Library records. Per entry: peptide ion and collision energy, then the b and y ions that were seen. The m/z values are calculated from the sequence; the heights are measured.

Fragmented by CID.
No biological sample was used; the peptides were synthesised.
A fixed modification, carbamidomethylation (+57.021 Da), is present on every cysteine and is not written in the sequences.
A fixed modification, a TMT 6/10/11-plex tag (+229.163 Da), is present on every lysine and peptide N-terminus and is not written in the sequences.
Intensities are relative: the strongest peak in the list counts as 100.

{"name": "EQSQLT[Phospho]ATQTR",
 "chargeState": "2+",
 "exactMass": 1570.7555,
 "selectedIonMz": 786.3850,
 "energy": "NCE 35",
 "masses": [276.1666, 288.6586, 359.2128, 404.2252, 487.2714, 505.2729, 543.2530, 574.3034, 576.3100, 607.2823, 702.3620, 757.3240, 815.4460, 870.4081, 996.4601, 998.4667, 1067.4972, 1085.4987, 1213.5573, 1296.6034, 1397.6511],
 "heights": [5, 1, 15, 8, 17, 27, 2, 11, 100, 3, 23, 19, 17, 5, 2, 1, 5, 7, 2, 3, 2],
 "annotation": ["y(2)", "y(5)^2", "b(1)", "y(3)", "b(2)", "y(4)", "y(9)^2", "b(3)", "y(5)", "y(10)^2", "b(4)", "y(6)", "b(5)", "y(7)", "b(6)", "y(8)", "b(7)", "y(9)", "y(10)", "b(9)", "b(10)"]}

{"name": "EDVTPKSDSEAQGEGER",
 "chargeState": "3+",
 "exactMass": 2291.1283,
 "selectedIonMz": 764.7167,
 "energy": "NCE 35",
 "masses": [359.2128, 361.1830, 474.2397, 547.2471, 564.8369, 573.3082, 608.3529, 665.8664, 674.3558, 675.3057, 709.3824, 746.3428, 773.9037, 809.8972, 860.4210, 873.4515, 875.3854, 901.9623, 909.9552, 962.4174, 966.4836, 967.4687, 994.9943, 1059.5156, 1077.4443, 1164.4763, 1618.7870],
 "heights": [5, 9, 29, 3, 8, 8, 3, 100, 11, 4, 5, 11, 8, 22, 9, 13, 2, 7, 22, 45, 27, 9, 4, 20, 3, 3, 1],
 "annotation": ["b(1)", "y(3)", "b(2)", "y(5)", "b(6)^2", "b(3)", "b(7)^2", "b(8)^2", "b(4)", "y(6)", "b(9)^2", "y(7)", "b(10)^2", "y(13)^2", "y(14)^2", "b(12)^2", "y(8)", "b(13)^2", "y(15)^2", "y(9)", "b(14)^2", "y(16)^2", "b(15)^2", "b(16)^2", "y(10)", "y(11)", "y(13)"]}

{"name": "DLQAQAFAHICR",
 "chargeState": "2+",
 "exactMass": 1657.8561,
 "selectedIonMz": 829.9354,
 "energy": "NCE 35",
 "masses": [335.1496, 345.1971, 448.2337, 458.2812, 585.2926, 586.3398, 606.3221, 656.3297, 657.3769, 662.8642, 742.8795, 785.4355, 803.3981, 856.4726, 874.4352, 1002.4938, 1003.5410, 1073.5309, 1074.5781, 1201.5895, 1211.6371, 1314.6736, 1324.7211, 1484.7517],
 "heights": [12, 62, 13, 35, 38, 70, 51, 38, 48, 19, 21, 45, 51, 43, 51, 45, 60, 77, 100, 42, 21, 55, 10, 10],
 "annotation": ["y(2)", "b(1)", "y(3)", "b(2)", "y(4)", "b(3)", "b(9)^2", "y(5)", "b(4)", "b(10)^2", "b(11)^2", "b(5)", "y(6)", "b(6)", "y(7)", "y(8)", "b(7)", "y(9)", "b(8)", "y(10)", "b(9)", "y(11)", "b(10)", "b(11)"]}

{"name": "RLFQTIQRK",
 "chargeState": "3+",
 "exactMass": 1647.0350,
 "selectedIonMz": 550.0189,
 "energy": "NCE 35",
 "masses": [188.6415, 266.6920, 323.7155, 330.7213, 376.2757, 386.2713, 387.2634, 387.7448, 437.7872, 494.8107, 499.3554, 501.8165, 532.3768, 558.8400, 575.3507, 631.8928, 636.8906, 646.4238, 660.4354, 774.4824, 875.5300, 988.6141, 1116.6727],
 "heights": [3, 1, 1, 3, 38, 11, 5, 5, 7, 8, 6, 7, 13, 8, 9, 44, 45, 100, 3, 3, 5, 2, 2],
 "annotation": ["y(1)^2", "y(2)^2", "b(3)^2", "y(3)^2", "y(1)", "b(1)", "y(4)^2", "b(4)^2", "y(5)^2", "b(6)^2", "b(2)", "y(6)^2", "y(2)", "b(7)^2", "y(7)^2", "y(8)^2", "b(8)^2", "b(3)", "y(3)", "b(4)", "b(5)", "b(6)", "b(7)"]}

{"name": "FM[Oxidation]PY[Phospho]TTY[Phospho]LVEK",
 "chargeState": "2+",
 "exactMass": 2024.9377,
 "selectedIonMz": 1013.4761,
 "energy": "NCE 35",
 "masses": [376.2757, 377.2386, 505.3183, 524.2740, 604.3867, 717.4708, 751.8428, 825.3605, 864.3564, 960.5005, 1061.5481, 1066.4518, 1162.5958, 1309.4814, 1405.6255, 1422.5656, 1502.6782, 1521.6339, 1649.7136, 1650.6765],
 "heights": [33, 68, 24, 96, 16, 19, 3, 3, 7, 11, 6, 3, 11, 4, 30, 14, 100, 11, 18, 25],
 "annotation": ["y(1)", "b(1)", "y(2)", "b(2)", "y(3)", "y(4)", "y(9)^2", "y(10)^2", "b(4)", "y(5)", "y(6)", "b(6)", "y(7)", "b(7)", "y(8)", "b(8)", "y(9)", "b(9)", "y(10)", "b(10)"]}

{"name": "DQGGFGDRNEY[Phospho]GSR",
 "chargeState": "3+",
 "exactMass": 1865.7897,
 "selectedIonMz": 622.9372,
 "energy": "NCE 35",
 "masses": [262.1510, 319.1725, 345.1971, 346.1260, 473.2557, 481.1980, 530.2772, 531.7619, 538.7115, 562.2021, 567.2222, 587.2986, 588.7834, 640.7564, 653.3047, 669.2672, 691.2447, 697.7779, 734.3671, 761.8072, 774.8195, 791.3885, 803.3303, 805.2876, 846.8463, 906.4155, 961.3887, 1076.4156],
 "heights": [2, 8, 55, 7, 19, 100, 15, 51, 6, 36, 9, 34, 32, 8, 61, 6, 9, 10, 22, 6, 24, 11, 26, 26, 22, 75, 3, 1],
 "annotation": ["y(2)", "y(3)", "b(1)", "y(5)^2", "b(2)", "y(7)^2", "b(3)", "b(8)^2", "y(8)^2", "y(4)", "y(9)^2", "b(4)", "b(9)^2", "y(10)^2", "b(10)^2", "y(11)^2", "y(5)", "y(12)^2", "b(5)", "y(13)^2", "b(11)^2", "b(6)", "b(12)^2", "y(6)", "b(13)^2", "b(7)", "y(7)", "y(8)"]}

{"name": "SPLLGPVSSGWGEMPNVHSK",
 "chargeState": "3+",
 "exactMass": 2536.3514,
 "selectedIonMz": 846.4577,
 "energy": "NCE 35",
 "masses": [300.6870, 317.2022, 376.2757, 407.2426, 414.2550, 455.7690, 463.3078, 521.2892, 527.3391, 585.8105, 600.3667, 614.3213, 640.4232, 697.4446, 699.4351, 707.3610, 735.8717, 779.3877, 794.4974, 813.4780, 822.9037, 872.4379, 893.5658, 910.5308, 920.9643, 949.4750, 980.5978, 1006.0171, 1038.0327, 1041.5713, 1062.5591, 1067.6299, 1081.5487, 1111.0854, 1124.6512, 1170.6139, 1227.6354, 1310.7306, 1367.7521, 1413.7146, 1470.7361, 1496.7947, 1627.8352, 1937.9993],
 "heights": [9, 7, 49, 2, 5, 28, 33, 28, 19, 5, 47, 12, 40, 35, 21, 16, 14, 14, 28, 63, 21, 7, 47, 100, 9, 19, 14, 5, 14, 23, 5, 14, 33, 28, 33, 7, 16, 9, 5, 5, 2, 12, 12, 2],
 "annotation": ["y(3)^2", "b(1)", "y(1)", "y(5)^2", "b(2)", "y(6)^2", "y(2)", "y(7)^2", "b(3)", "y(8)^2", "y(3)", "y(9)^2", "b(4)", "b(5)", "y(4)", "y(10)^2", "y(11)^2", "y(12)^2", "b(6)", "y(5)", "y(13)^2", "y(14)^2", "b(7)", "y(6)", "y(15)^2", "y(16)^2", "b(8)", "y(17)^2", "b(18)^2", "y(7)", "y(18)^2", "b(9)", "b(19)^2", "y(19)^2", "b(10)", "y(8)", "y(9)", "b(11)", "b(12)", "y(10)", "y(11)", "b(13)", "b(14)", "b(17)"]}